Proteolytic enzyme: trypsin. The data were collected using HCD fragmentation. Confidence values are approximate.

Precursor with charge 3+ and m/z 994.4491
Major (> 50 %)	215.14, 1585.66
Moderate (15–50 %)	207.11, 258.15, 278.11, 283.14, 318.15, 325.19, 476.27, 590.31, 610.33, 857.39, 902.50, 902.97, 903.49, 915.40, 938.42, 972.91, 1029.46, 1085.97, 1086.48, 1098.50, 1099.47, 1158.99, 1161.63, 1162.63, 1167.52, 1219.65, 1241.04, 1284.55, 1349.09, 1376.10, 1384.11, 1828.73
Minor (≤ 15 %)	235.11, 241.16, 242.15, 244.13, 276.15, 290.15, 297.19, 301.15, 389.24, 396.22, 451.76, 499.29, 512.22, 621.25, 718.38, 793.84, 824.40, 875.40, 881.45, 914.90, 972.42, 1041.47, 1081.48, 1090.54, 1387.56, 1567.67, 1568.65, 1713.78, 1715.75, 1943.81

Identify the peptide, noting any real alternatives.
* TLAGASFYNIDDKPTC(+57.02)EGC(+57.02)YQNSLEK: high, 99%

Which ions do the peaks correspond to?
SF-28 internal	207.11
b2	215.14
SF internal	235.11
LAG internal	242.15
DK internal	244.13
y2-18	258.15
y2	276.15
YN internal	278.11
b4-18	325.19
y3	389.24
b5-18	396.22
y4	476.27
SFYN internal	512.22
y5	590.31
y6	718.38
y14^2	857.39
y7	881.45
y15^2	914.90
y16^2	972.42
y8	1041.47
y9-17	1081.48
y18^2	1085.97
y18^2 iso1	1086.48
y9	1098.50
y19-17^2	1158.99
y19^2	1167.52
y20^2	1241.04
y21^2	1284.55
y24^2	1384.11
y11	1387.56
y13-18	1567.67
y13-17	1568.65
y13	1585.66
y14	1713.78
y16	1943.81

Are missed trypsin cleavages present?
Count: 0.